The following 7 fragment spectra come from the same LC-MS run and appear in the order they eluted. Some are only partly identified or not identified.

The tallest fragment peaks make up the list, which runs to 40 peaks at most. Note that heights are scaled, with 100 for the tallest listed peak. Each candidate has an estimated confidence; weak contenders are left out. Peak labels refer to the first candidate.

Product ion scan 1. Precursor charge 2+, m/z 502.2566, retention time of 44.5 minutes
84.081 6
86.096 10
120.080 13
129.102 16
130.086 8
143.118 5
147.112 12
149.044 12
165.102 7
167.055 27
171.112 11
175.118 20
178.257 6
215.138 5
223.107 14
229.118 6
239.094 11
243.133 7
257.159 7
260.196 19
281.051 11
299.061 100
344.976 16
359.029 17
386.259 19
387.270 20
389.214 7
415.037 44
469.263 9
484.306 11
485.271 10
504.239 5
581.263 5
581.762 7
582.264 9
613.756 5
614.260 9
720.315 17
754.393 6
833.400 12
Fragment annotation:
147.11  y1+ +K
389.21  y3+ +NQ
504.24  y4+ +N[+0.9840]
720.32  y6+ +SE
833.40  y7+ +I
171.11  b2+ +VA
129.10  y1-H2O+
130.09  y1-NH3+
257.16  y2-H2O+
143.12  a2+
84.08  immonium K-NH3
86.10  immonium L/I
Best hit: VAISEN[+0.9840]NQK
ID confidence: 95%
Theoretical neutral mass: 1002.4982 Da

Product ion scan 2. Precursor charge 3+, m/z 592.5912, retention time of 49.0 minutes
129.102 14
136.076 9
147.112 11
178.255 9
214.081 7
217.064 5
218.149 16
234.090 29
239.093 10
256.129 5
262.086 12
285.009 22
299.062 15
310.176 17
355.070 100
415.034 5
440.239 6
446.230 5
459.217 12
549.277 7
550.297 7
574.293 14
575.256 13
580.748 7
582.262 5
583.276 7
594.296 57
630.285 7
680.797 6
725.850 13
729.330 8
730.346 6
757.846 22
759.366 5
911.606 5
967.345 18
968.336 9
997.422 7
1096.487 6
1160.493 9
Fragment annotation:
440.24  y4+
997.42  y9+
1160.49  y10+ +Y
580.75  y10++
630.29  y11++ +V
680.80  y12++ +T
729.33  y13++ +P
757.85  y14++ +G
262.09  b2+ +SC[+71.0371]
1096.49  y10-CH4SO+
234.09  a2+
256.13  GPT internal
136.08  immonium Y
Best hit: SC[+71.0371]GPTVYDASHM[+15.9949]GHAR
ID confidence: 90%

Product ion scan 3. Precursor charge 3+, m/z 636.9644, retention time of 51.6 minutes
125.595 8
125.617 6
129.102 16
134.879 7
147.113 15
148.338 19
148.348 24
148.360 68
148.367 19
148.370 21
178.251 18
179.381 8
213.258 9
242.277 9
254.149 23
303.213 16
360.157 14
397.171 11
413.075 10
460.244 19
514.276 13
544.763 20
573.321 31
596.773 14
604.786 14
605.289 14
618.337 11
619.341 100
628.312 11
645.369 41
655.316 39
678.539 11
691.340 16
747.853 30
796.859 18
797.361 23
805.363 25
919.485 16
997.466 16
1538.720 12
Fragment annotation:
147.11  y1+ +K
919.49  y8+
460.24  y8++
604.79  y11++ +SSN[+0.9840]
655.32  y12++ +T
747.85  y14++ +NA
805.36  y15++ +D
129.10  y1-H2O+
796.86  y15-NH3++
397.17  b4-H2O+
605.29  y11++ M+1
797.36  y15-NH3++ M+1
Best hit: EGIDNATSSN[+0.9840]DKNNTLSK
ID confidence: 85%
Alternatives: another sequence or form - 15%
Theoretical neutral mass: 1907.8708 Da

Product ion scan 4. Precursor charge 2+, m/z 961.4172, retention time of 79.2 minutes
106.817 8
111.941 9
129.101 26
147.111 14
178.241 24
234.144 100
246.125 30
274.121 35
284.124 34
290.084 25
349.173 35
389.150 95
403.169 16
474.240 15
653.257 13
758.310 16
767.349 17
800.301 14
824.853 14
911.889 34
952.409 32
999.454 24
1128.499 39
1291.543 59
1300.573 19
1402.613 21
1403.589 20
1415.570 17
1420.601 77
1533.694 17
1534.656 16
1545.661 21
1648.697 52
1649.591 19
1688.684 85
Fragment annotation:
147.11  y1+ +K
234.14  y2+ +S
758.31  y6+
999.45  y8+ +QL
1128.50  y9+ +E
1291.54  y10+ +Y
1420.60  y11+ +E
1533.69  y12+ +I
767.35  y12++
1648.70  y13+ +D
824.85  y13++
911.89  y14++ +C[+71.0371]
274.12  b2+ +VC[+71.0371]
389.15  b3+ +D
1688.68  b13+
129.10  y1-H2O+
1402.61  y11-H2O+
1403.59  y11-NH3+
1534.66  b12-NH3+
246.13  a2+
952.41  precursor-H2O++
Best hit: VC[+71.0371]DIEYEQLC[+71.0371]NVDSK with a sodium ion in place of a proton (+21.982 Da); the site is not settled
ID confidence: 40%
Alternatives: another sequence or form - 60%

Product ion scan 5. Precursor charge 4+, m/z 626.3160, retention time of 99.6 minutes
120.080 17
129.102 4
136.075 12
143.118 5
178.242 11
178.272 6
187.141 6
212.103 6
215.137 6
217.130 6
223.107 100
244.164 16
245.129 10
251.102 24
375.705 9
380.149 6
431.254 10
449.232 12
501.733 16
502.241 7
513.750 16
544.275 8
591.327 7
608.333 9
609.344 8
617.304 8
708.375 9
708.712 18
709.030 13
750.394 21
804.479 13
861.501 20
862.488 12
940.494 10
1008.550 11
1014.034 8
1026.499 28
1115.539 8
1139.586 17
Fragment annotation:
244.16  y2+ +PK
804.48  y7+
861.50  y8+ +G
431.25  y8++
1008.55  y9+ +F
708.38  y18+++
251.10  b2+ +SY
380.15  b3+ +E
129.10  y1-H2O+
591.33  y5-NH3+
223.11  a2+
245.13  PF internal
120.08  immonium F
136.08  immonium Y
708.71  y18+++ M+1
Best hit: SYEPFQYLHTDIFGPVHNLPK
ID confidence: 90%
Theoretical neutral mass: 2501.2379 Da

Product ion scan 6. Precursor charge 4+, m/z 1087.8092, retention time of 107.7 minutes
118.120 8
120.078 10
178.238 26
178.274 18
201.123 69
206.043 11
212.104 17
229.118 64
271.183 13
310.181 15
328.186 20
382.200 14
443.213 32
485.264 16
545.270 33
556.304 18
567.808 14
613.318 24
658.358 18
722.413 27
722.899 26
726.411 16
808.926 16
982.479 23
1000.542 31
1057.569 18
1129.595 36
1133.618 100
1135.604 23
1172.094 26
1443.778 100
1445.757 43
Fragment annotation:
1133.62  y9+
1443.78  y12+ +PNV
1057.57  y19++
1172.09  y21++ +TQ
229.12  b2+ +DL
328.19  b3+ +V
443.21  b4+ +D
556.30  b5+ +L
613.32  b6+ +G
726.41  b7+ +I
201.12  a2+
212.10  PN internal
Best hit: DLVDLGIWDEGM[+15.9949]KQYLITQN[+0.9840]GSIQGLPNVPQELKDLYK
ID confidence: 70%
Alternatives: DLVDLGIWDEGM[+15.9949]KQYLITQNGSIQ[+0.9840]GLPNVPQELKDLYK - 10%; another sequence or form - 20%
The peaks do not settle the modification site.

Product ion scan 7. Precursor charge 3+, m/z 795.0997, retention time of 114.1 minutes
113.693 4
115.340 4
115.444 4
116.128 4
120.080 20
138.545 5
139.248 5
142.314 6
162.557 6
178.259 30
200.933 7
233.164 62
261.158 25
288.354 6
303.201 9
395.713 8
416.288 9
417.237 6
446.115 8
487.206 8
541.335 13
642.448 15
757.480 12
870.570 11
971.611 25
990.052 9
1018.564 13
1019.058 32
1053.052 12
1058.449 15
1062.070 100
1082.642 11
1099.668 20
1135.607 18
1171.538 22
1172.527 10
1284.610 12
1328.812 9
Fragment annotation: none made
Best hit: not identified

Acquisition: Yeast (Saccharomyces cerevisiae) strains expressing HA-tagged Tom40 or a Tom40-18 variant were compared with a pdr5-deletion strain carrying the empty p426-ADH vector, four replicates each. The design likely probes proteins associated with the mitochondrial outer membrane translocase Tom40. Conditions of this sample: organism: Saccharomyces cerevisiae. The enzyme used for digestion was trypsin. Precursors were fragmented using HCD.